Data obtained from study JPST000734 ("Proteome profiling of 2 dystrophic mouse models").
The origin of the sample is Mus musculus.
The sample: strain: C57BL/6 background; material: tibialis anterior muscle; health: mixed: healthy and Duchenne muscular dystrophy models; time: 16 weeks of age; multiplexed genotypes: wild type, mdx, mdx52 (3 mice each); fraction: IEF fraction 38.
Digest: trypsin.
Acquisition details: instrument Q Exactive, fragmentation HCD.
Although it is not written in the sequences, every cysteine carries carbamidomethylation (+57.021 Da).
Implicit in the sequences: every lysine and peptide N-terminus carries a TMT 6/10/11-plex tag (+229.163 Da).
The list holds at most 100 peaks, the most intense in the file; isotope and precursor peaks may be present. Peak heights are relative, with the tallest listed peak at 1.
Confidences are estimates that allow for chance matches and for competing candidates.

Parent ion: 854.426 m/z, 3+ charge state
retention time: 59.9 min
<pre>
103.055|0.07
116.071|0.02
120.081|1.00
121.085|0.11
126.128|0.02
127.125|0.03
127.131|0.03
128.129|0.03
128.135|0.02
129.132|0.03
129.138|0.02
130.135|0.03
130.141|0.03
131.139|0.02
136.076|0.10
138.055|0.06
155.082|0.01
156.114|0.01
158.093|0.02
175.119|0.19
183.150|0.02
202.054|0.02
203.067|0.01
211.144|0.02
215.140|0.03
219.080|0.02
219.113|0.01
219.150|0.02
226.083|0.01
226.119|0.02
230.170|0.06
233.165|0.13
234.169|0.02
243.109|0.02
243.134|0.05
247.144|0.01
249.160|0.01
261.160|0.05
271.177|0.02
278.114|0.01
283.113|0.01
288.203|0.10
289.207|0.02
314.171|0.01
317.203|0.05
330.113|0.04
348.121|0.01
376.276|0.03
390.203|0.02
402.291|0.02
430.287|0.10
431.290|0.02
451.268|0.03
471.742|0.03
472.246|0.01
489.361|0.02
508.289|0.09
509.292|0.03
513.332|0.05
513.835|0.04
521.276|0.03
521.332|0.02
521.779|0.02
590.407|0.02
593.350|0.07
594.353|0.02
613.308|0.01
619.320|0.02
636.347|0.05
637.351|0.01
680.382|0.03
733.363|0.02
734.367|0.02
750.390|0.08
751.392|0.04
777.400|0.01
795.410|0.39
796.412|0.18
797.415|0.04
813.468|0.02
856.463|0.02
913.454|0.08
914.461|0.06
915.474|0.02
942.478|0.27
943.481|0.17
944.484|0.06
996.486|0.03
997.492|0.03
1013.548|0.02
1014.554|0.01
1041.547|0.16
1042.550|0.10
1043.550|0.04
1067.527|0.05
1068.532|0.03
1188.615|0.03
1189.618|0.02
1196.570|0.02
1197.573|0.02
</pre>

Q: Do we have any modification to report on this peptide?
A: Yes: oxidation on M12.

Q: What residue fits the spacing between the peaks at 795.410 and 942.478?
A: Observed difference: 147.068. Matching residue: phenylalanine (F). Residue mass: 147.068.

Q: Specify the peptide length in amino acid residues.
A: Length: 19 residues.

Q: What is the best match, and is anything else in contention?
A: SIYSDFVFLEAM(+15.99)YNQGYIR
Estimated confidence: firm, 99%

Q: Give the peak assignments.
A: 120.08 [imm. F]; 121.09 [imm. F+i]; 126.13 [reporter]; 127.13 [reporter]; 127.13 [reporter]; 128.13 [reporter]; 128.14 [reporter]; 129.13 [reporter]; 129.14 [reporter]; 130.14 [reporter]; 130.14 [reporter]; 131.14 [reporter]; 136.08 [imm. Y]; 158.09 [y1-NH3]; 175.12 [y1]; 203.07 [internal SD]; 215.14 [internal LE-CO]; 219.08 [internal AM(+15.99)]; 219.15 [internal FV-CO]; 230.17 [whole tag]; 233.17 [internal FL-CO]; 234.17 [internal FL-CO+i]; 243.11 [internal NQ]; 243.13 [internal LE]; 247.14 [internal FV]; 261.16 [internal FL]; 271.18 [y2-NH3]; 278.11 [internal YN]; 288.20 [y2]; 289.21 [y2+i]; 314.17 [internal LEA]; 317.20 [b1]; 330.11 [internal EAM(+15.99)-H2O]; 348.12 [internal EAM(+15.99)]; 390.20 [internal FLE]; 402.29 [a2]; 430.29 [b2]; 431.29 [b2+i]; 451.27 [y3]; 508.29 [y4]; 509.29 [y4+i]; 593.35 [b3]; 594.35 [b3+i]; 619.32 [y5-NH3]; 636.35 [y5]; 637.35 [y5+i]; 680.38 [b4]; 733.36 [y6-NH3]; 734.37 [y6-NH3+i]; 750.39 [y6]; 751.39 [y6+i]; 777.40 [b5-H2O]; 795.41 [b5]; 796.41 [b5+i]; 797.42 [b5+2i]; 913.45 [y7]; 914.46 [y7+i]; 942.48 [b6]; 943.48 [b6+i]; 944.48 [b6+2i]; 996.49 [y8-CH4SO]; 997.49 [y8-CH4SO+i]; 1013.55 [a7]; 1014.55 [a7+i]; 1041.55 [b7]; 1042.55 [b7+i]; 1043.55 [b7+2i]; 1067.53 [y9-CH4SO]; 1068.53 [y9-CH4SO+i]; 1188.62 [b8]; 1189.62 [b8+i]; 1196.57 [y10-CH4SO]; 1197.57 [y10-CH4SO+i]

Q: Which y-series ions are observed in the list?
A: y1, y2, y3, y4, y5, y6 and y7.

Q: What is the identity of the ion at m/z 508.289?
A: m/z 508.289 is labelled y4, which refers to the last 4 residues (GYIR), charge 1+.

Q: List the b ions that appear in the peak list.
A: b1, b2, b3, b4, b5, b6, b7 and b8.